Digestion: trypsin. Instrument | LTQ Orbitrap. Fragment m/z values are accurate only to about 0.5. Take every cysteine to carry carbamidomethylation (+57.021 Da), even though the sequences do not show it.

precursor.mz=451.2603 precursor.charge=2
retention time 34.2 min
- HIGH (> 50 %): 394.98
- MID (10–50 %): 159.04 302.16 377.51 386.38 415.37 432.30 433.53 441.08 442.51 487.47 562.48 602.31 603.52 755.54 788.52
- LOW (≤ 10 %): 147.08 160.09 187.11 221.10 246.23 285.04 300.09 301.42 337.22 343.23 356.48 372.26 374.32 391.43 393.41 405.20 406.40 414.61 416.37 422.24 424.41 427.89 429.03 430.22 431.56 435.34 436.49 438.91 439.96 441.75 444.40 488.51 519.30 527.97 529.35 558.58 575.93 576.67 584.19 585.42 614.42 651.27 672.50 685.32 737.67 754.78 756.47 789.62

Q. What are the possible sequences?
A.
* (+42.01)-AWDLKVK	very high

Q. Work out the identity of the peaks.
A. y(1) (147.08) | y(2) (246.23) | y(3) (374.32) | y(4) (487.47) | y(5) (602.31) | y(5)^2 (302.16) | y(6) (788.52) | y(6)^2 (394.98) | b(2) (300.09) | b(3) (415.37) | b(6) (755.54) | p-18^2 (442.51) | imm(W) (159.04) | b(3) iso1 (416.37) | y(4) iso1 (488.51) | b(6) iso1 (756.47) | y(6) iso1 (789.62)